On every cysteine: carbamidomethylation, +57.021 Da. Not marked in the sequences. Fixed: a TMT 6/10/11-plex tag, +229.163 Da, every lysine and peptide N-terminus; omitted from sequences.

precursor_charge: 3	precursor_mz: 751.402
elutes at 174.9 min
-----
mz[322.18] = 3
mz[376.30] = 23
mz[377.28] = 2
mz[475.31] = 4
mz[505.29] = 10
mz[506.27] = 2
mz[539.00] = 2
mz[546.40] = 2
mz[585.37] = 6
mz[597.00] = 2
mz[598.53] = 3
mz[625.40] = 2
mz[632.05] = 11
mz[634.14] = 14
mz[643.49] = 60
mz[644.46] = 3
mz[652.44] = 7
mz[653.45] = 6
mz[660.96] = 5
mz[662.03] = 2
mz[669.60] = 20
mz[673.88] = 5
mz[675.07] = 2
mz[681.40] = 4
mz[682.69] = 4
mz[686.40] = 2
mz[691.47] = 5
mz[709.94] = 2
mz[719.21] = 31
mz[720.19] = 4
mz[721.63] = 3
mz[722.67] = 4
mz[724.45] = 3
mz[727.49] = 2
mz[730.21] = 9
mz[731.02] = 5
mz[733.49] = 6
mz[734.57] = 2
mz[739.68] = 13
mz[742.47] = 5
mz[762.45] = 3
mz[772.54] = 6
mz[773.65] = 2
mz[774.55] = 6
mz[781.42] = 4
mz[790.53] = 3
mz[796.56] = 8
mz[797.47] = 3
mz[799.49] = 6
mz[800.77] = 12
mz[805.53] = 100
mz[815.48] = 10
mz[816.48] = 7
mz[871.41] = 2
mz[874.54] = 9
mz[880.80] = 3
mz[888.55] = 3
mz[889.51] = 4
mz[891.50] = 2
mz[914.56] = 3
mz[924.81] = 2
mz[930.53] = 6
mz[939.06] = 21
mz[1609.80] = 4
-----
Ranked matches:
#1 GQAVTLMM(ox)DATNMPAVK (highly likely)
PTMs: oxidation on M8; Monoisotopic mass: 2251.1780 Da; Bond coverage: 12 of 16; Protein: Squalene synthase (FDFT1, P37268); Position in protein: 319-335; Neutral mass: 2251.184 Da; Stretches of unproven order: G1-V4, M8-D9
Fragment assignments:
y1 376.30
y1 isotope 377.28
y2 475.31
y3 546.40
b4 585.37
b9++ 597.00
y4-H2O 625.40
b10++ 632.05
y4 643.49
y4 isotope 644.46
b11-H2O++ 673.88
b5 686.40
y11++ 727.49
b12++ 739.68
y5 774.55
b6-H2O 781.42
b6 799.49
b13++ 805.53
y6 888.55
b15++ 889.51
b7 930.53
b16++ 939.06
b13 1609.80

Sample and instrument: Species sampled: Homo sapiens. The sample: run type: fraction series; strain: Jurkat; material: cells; health: T-cell acute lymphoblastic leukemia cell line; time: 4 hours; tmt channels: vehicle (DMSO) x3, ALV1 1 µM, ALV2 1 µM; fraction: 8. Protease for the digest: trypsin. Acquisition details: instrument Orbitrap Fusion Lumos, fragmentation CID. Fragment m/z values are accurate only to about 0.5.